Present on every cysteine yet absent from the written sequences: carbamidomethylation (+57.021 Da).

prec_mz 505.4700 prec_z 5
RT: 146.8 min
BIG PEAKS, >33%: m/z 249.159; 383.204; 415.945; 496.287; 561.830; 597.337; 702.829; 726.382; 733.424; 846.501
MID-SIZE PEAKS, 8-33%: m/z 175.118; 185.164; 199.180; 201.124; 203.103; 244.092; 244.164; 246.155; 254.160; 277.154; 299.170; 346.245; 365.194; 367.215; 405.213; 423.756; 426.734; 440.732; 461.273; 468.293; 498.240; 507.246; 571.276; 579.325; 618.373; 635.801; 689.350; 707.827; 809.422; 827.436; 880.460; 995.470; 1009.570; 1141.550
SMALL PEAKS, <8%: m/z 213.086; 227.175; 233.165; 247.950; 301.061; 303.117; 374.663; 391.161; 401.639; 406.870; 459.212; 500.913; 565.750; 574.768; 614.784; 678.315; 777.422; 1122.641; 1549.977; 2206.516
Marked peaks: y3 +AKK 346.245, y4 +N[Deamidated] 461.273, y7 +GSK 733.424, y7++ 367.215, y8 +L 846.501, y8++ 423.756, y9 +Y 1009.570, y10 +L 1122.641, y10++ 561.830, y11++ +I 618.373, b2 +RP 254.160, b3 +E 383.204, b4 +L 496.287, b5 +T 597.337, b5++ 299.170, b6 +E 726.382, b7 +T 827.436, b9++ +AD 507.246, b10 +Q 1141.550, b10++ 571.276, b3-H2O 365.194, b5-H2O 579.325, b7-H2O 809.422, b7-H2O++ 405.213, b8-H2O 880.460, b8-H2O++ 440.732, b9-H2O 995.470, b9-H2O++ 498.240, b11-H2O++ 635.801, a4 468.293, internal IL-CO 199.180, internal IL 227.175, internal DQ 244.092, internal LY-CO 249.159, internal LY 277.154, internal DQF 391.161
Possible peptides:
  RPELTETADQFILYLGSKN[Deamidated]AKK: 0.90
Molecular formula: C113H183N29O36
Error: -9.7 ppm
Explained intensity: 70%
Protein match: Laminin subunit alpha-4 (LAMA4, Q16363)
Residues: 871-892
Species: Homo sapiens
Precursor neutral mass: 2522.314 Da
Order taken from the database: R1-P2, A8-D9, G16-K18, A20-K22

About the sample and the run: The sample is from Homo sapiens. Recorded for this sample: material: saphenous vein tissue; clinical group: varicose vein; extract: 4 M guanidine hydrochloride extract. Proteins were proteolysed with trypsin. The experiment used HCD for fragmentation.